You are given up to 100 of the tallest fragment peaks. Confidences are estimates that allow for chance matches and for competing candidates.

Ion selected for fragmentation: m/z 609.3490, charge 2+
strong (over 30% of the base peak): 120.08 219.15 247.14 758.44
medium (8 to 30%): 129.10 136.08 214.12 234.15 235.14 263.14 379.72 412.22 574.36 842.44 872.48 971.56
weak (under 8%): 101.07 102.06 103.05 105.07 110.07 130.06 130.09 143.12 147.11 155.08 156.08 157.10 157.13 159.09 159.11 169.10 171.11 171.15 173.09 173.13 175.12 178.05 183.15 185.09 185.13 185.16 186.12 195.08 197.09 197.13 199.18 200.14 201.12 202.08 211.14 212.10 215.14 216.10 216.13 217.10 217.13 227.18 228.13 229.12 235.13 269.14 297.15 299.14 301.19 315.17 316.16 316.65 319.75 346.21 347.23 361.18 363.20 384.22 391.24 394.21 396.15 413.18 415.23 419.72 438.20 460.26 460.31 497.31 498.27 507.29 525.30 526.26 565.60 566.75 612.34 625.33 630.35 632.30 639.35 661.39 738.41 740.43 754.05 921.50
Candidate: FVVNPSGGLISK [0.99]
Chemical formula: C56H92N14O16; Theoretical neutral mass: 1216.6816 Da
Fragment ions: imm F at 120.08, y1-H2O at 129.10, y1-NH3 at 130.09, internal-GL-CO at 143.12, y1 at 147.11, internal-PS-CO at 157.10, internal-GL at 171.11, internal-IS-CO at 173.13, internal-PS at 185.09, internal-VN-CO at 186.12, internal-LI-CO at 199.18, internal-IS at 201.12, internal-SGG at 202.08, internal-NP at 212.10, internal-VN at 214.12, y2-H2O at 216.13, a2 at 219.15, internal-LI at 227.18, internal-GGL at 228.13, y2 at 234.15, b2 at 247.14, internal-NPS at 299.14, internal-SGGL at 315.17, b3 at 346.21, y3 at 347.23, y8^2+ at 379.72, internal-PSGGL at 412.22, b4 at 460.26, y4 at 460.31, internal-PSGGLI at 525.30, y6 at 574.36, y7 at 661.39, y8-H2O at 740.43, y8 at 758.44, y9 at 872.48, y10 at 971.56

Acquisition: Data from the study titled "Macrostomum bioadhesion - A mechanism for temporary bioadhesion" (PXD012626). Taxon: Macrostomum lignano. Sample details: strain: DV1. The protease here was trypsin. The fragmentation method was HCD, and the measurements were made on Q Exactive.